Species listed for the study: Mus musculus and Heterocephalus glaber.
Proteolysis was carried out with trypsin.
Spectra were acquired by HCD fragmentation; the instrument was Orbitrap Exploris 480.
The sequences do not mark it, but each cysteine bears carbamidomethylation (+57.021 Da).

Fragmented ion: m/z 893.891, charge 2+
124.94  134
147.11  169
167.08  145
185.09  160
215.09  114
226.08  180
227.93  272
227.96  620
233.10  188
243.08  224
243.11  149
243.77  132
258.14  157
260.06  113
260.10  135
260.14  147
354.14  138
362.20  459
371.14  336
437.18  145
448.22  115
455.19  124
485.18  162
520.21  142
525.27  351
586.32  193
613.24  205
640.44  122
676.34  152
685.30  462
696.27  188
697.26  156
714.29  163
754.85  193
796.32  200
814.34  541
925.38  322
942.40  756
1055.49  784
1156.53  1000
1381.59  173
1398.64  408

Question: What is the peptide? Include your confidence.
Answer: EMQNQTLQECYSQK, probability 0.99

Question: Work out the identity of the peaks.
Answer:
ion	m/z
y9	1156.53
y8	1055.49
y7	942.40
y6	814.34
y5	685.30
y3	362.20
y11	1398.64
y4	525.27
b3-H2O	371.14
y7-NH3	925.38
b2-H2O	243.08
b5-H2O	613.24
y12-H2O^2+	754.85
a2	233.10
y1	147.11
b6-H2O	714.29
b4-H2O	485.18
y2-NH3	258.14
QN internal	243.11
MQ internal	260.10

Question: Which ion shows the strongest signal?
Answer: What appears at m/z 1156.53 is y9, namely the last 9 residues (TLQECYSQK), charge 1+.

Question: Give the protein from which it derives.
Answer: Enoyl-CoA hydratase, mitochondrial (ECHS1, A0A0P6IX54, Heterocephalus glaber), residues 102 to 115; the same sequence is also encoded elsewhere (other genes: 1).